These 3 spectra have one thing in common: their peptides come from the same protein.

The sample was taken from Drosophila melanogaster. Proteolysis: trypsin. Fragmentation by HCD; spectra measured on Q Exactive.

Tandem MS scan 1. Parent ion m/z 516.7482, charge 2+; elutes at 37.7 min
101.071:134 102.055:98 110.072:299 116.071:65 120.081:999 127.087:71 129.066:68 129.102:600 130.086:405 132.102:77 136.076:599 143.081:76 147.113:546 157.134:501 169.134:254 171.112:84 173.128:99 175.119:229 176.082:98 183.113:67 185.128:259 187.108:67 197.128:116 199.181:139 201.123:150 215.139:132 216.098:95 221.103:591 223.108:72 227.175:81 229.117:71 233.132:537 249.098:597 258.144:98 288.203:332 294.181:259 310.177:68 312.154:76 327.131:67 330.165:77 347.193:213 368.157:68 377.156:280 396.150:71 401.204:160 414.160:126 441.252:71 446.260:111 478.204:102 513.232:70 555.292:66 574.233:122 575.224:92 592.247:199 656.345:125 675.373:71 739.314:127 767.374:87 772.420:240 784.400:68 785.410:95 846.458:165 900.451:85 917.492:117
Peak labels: y1 +K (147.11) | y2 +F (294.18) | y3 +F (441.25) | y4 +N (555.29) | y5 +T (656.35) | y6 +Q (784.40) | b2 +[-17.0265]-QH (249.10) | b3 +Q (377.16) | b4 +T (478.20) | b5 +N (592.25) | b6 +F (739.31) | y1-H2O (129.10) | y1-NH3 (130.09) | y6-NH3 (767.37) | b5-H2O (574.23) | b5-NH3 (575.22) | a2 (221.10) | internal-TN (216.10) | immonium Q (101.07) | immonium H (110.07) | immonium F (120.08)
Peptide candidates:
* [-17.0265]-QHQTNFFK | confident

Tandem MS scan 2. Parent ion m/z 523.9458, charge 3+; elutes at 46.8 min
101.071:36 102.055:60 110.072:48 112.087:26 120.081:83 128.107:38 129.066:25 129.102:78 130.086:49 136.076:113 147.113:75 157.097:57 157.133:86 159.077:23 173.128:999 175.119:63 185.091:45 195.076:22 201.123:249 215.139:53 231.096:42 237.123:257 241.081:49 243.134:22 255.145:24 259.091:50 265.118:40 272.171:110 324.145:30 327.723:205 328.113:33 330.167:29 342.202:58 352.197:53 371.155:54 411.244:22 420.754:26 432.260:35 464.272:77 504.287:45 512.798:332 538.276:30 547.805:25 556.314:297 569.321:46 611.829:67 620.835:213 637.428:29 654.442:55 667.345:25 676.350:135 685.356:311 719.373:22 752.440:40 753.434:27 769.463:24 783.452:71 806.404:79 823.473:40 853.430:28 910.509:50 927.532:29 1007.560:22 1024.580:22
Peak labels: y1 +R (175.12) | y2 +P (272.17) | y5 +LLR (654.44) | y5 2+ (327.72) | y6 +D (769.46) | y7 2+ +A (420.75) | y8 +S (927.53) | y8 2+ (464.27) | y9 +P (1024.58) | y9 2+ (512.80) | y10 2+ +S (556.31) | y11 2+ +E (620.84) | y12 2+ +E (685.36) | b2 +SL (201.12) | b3 +E (330.17) | y2-NH3 (255.15) | y3-NH3 (411.24) | y6-NH3 (752.44) | y7-NH3 (823.47) | y8-NH3 (910.51) | y9-NH3 (1007.56) | y9-NH3 2+ (504.29) | y10-NH3 2+ (547.81) | y11-H2O 2+ (611.83) | y12-H2O 2+ (676.35) | a2 (173.13) | internal-SP-CO (157.10) | internal-SA (159.08) | internal-SP (185.09) | internal-LE-CO (215.14) | internal-EE-CO (231.10) | internal-EE-H2O (241.08) | internal-LE (243.13) | internal-EE (259.09) | internal-DLL (342.20) | internal-PSAD (371.16) | immonium E (102.06) | immonium R-NH3 (112.09)
Peptide candidates:
* SLEESPSADLLRPR | confident

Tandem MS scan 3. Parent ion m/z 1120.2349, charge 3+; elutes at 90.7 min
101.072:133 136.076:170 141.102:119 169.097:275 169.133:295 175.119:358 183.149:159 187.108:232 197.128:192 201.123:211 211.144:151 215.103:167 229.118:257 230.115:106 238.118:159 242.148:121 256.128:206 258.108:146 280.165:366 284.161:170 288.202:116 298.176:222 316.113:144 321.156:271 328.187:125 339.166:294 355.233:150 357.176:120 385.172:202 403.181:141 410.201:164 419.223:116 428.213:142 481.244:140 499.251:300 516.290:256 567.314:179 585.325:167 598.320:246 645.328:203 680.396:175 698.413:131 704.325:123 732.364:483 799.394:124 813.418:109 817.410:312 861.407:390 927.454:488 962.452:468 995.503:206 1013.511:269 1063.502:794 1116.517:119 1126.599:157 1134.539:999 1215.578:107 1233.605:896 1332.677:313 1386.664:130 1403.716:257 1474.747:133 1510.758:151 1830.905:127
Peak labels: y1 +R (175.12) | y2 +I (288.20) | y4 +NN (516.29) | y5 +E (645.33) | y6 +S (732.36) | y7 +E (861.41) | y8 +T (962.45) | y9 +T (1063.50) | y10 +A (1134.54) | y11 +V (1233.61) | y12 +V (1332.68) | y13 +A (1403.72) | y14 +A (1474.75) | y18 (1830.91) | b3 +LLQ (355.23) | b5 +ET (585.33) | b6 +I (698.41) | b9 +DEA (1013.51) | b10 +L (1126.60) | y10-H2O (1116.52) | b5-H2O (567.31) | b6-H2O (680.40) | b9-H2O (995.50) | b14-H2O (1510.76) | internal-PA-CO (141.10) | internal-PA (169.10) | internal-LP-CO (183.15) | internal-LS (201.12) | internal-LP (211.14) | internal-ID (229.12) | internal-QE-CO (230.12) | internal-PAS-H2O (238.12) | internal-LQ (242.15) | internal-PAS (256.13) | internal-QE (258.11) | internal-SLP-H2O (280.17) | internal-SLP (298.18) | internal-DEA (316.11) | internal-PAST (357.18) | internal-LSDS (403.18) | internal-PASTA (428.21) | internal-PASTAA (499.25) | immonium Q (101.07)
Peptide candidates:
* LLQETIDEALSDSLPASTAAVVATTESENNIR | confident

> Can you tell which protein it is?
LD15904p (pzg, Q9VP57).

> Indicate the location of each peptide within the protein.
SLEESPSADLLRPR (190-203), QHQTNFFK (409-416), LLQETIDEALSDSLPASTAAVVATTESENNIR (460-491).

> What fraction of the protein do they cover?
Residue count: 54 covered of 996 total (5%).